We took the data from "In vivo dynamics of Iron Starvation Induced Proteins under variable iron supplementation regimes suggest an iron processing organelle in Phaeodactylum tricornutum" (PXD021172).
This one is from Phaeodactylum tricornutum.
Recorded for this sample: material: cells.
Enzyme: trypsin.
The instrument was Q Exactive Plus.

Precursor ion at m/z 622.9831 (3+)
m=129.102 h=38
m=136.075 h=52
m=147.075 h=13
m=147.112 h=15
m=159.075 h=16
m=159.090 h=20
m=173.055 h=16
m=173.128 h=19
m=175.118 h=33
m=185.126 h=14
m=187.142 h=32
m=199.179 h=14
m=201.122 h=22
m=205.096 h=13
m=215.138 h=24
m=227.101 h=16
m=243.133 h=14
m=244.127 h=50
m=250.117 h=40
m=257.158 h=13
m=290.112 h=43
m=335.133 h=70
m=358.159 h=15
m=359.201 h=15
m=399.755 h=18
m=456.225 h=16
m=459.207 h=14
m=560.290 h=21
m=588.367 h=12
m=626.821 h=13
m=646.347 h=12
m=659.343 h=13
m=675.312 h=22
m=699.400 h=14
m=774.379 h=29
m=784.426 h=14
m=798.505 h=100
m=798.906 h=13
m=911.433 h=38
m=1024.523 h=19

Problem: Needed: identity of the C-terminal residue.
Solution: R, that is, arginine.

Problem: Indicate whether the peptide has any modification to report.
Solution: The answer is no.

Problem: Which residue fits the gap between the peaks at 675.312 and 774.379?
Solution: Here the gap is 99.067, a match for valine (V) with its residue mass of 99.068.

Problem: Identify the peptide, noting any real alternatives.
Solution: DGVTLEDILHVDQWAR
Assignment confidence: 0.99

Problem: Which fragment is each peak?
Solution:
a3	244.127
y7	911.433
y1	175.118
y6	774.379
y5	675.312
y4	560.290
imm W	159.090
y8	1024.523
y7^2+	456.225
b2	173.055
internal-LED	358.159
internal-TLED	459.207
y10^2+	626.821

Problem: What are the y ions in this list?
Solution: y1, y4, y5, y6, y7, y8 and y10.